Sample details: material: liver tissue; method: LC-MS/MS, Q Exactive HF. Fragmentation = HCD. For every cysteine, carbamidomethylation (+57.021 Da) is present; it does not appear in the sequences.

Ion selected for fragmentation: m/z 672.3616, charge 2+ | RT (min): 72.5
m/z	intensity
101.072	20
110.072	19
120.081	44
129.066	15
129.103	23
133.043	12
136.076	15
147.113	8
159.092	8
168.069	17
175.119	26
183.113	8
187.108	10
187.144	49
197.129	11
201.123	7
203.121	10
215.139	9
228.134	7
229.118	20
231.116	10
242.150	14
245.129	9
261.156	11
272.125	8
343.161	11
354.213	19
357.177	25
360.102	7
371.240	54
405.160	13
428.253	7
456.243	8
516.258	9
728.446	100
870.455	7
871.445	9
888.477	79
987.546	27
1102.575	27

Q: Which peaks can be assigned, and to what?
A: 175.119 y1 +R; 371.240 y3 +PV; 728.446 y6 +PFI; 888.477 y7 +C; 987.546 y8 +V; 1102.575 y9 +D; 129.066 b2 +GA; 242.150 b3 +L; 357.177 b4 +D; 456.243 b5 +V; 354.213 y3-NH3; 871.445 y7-NH3; 101.072 a2; 428.253 a5; 197.129 int PV; 201.123 int LD-CO; 229.118 int LD; 245.129 int PF; 405.160 int CPF; 120.081 imm. F; 133.043 imm. C(cam)

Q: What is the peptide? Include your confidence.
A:
1. GALDVCPFIPVR [very strong]